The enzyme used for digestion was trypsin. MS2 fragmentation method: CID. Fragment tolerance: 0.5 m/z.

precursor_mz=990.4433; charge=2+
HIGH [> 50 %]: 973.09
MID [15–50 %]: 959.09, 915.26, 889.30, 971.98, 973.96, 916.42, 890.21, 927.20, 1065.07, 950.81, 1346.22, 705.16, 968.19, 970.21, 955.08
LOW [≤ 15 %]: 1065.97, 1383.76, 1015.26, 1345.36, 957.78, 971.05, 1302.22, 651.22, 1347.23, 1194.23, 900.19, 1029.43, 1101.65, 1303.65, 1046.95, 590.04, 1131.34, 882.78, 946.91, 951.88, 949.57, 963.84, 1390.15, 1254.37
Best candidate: SDPSSSSNSSEPIDAGSSIR
Conf.: good, 90%
Alternative assignments: none
Modified residues: none
Formula: C77H126N24O37
Mass error: +0.2 ppm
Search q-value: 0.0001
Stretches of unproven order: P3-S9, S10-E11, P12-I13, A15-R20
Peaks accounted for:
ion	m/z
y6	590.04
y7	705.16
y18^2	889.30
y9	915.26
y9 13C	916.42
y19^2	946.91
b11	1065.07
b11 13C	1065.97
y11	1131.34